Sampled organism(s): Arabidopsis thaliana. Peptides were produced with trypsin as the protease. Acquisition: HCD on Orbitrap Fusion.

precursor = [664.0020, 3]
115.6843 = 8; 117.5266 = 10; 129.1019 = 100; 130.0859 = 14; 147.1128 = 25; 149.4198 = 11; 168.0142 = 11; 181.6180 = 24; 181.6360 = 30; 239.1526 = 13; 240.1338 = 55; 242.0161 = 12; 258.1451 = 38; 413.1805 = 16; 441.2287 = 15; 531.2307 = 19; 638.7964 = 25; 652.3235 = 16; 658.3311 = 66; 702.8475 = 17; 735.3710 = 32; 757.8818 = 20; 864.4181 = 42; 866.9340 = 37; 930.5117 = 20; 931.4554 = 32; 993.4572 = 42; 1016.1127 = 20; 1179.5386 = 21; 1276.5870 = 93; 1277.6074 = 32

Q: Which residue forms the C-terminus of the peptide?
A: The residue is lysine (K).

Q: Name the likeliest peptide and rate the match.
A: {"KETVQKPWEEMTLNEK": "99%"}

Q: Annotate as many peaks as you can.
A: 129.1019 -> y1-18, 130.0859 -> y1-17, 147.1128 -> y1, 240.1338 -> b2-18, 258.1451 -> b2, 413.1805 -> internal PWE, 638.7964 -> y10^2, 658.3311 -> prec-17^3, 702.8475 -> y11^2, 735.3710 -> y6, 864.4181 -> y7, 866.9340 -> y14^2, 931.4554 -> y15^2, 993.4572 -> y8, 1179.5386 -> y9, 1276.5870 -> y10

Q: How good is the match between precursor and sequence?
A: The calculated m/z is 664.0032, so the error is -1.8 ppm.

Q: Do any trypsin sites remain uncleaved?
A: Yes: after K1 (1 in all).

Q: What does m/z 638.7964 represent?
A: At m/z 638.7964: y10^2, corresponding to the last 10 residues (PWEEMTLNEK), charge 2+.